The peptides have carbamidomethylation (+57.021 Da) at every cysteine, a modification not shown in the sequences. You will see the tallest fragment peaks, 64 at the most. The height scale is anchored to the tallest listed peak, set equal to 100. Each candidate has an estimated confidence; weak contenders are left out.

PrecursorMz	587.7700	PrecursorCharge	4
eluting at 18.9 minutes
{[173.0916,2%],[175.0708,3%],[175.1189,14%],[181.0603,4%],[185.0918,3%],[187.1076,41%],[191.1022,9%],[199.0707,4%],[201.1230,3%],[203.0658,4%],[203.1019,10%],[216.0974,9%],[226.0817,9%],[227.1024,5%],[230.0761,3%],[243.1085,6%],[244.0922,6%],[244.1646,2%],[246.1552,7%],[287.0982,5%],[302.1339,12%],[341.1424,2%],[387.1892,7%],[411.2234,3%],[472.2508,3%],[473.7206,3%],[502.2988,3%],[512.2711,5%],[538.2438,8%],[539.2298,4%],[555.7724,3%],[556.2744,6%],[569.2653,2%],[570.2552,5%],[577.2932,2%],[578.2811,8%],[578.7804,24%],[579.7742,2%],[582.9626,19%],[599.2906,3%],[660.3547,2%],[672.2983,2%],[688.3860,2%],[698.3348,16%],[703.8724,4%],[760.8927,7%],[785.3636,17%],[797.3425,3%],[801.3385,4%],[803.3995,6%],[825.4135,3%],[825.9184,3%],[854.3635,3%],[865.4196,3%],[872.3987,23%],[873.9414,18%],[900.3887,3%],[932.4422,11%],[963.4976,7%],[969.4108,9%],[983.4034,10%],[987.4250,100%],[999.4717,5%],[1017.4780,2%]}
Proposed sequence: NEDN(deam)GAPENSVEKPHEKPEAR (0.85)
Modifications: deamidation on N4
Elemental formula: C96H150N30O39
Theoretical neutral mass: 2347.0676 Da
Error: -7.1 ppm
Matched intensity: 23%
Cleavages seen: 10 of 20
Protein: La-related protein 4 (LARP4, Q71RC2)
Position in protein: 651-671
Observed mass: 2347.051 Da
Stretches of unproven order: N1-E2, D3-A6, V11-K13, P14-K17, P18-E19
Ion assignments: y1 175.12 | a2 216.10 | b2-H2O 226.08 | b2 244.09 | y2 246.16 | int PEN 341.14 | y4 472.25 | y15^3+ 582.96 | y11^2+ 660.35 | y12^2+ 703.87 | y13^2+ 760.89 | b15-H2O^2+ 801.34 | y14^2+ 825.41 | y14^2+ isotope 825.92 | y15-NH3^2+ 865.42 | y15^2+ 873.94 | y8 963.50

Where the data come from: Sample source (organism): Homo sapiens. The sample: material: cultured cells; medium: RPMI 1640 with 10% fetal calf serum. Proteins were subjected to digestion with trypsin. Peptide fragmentation: HCD.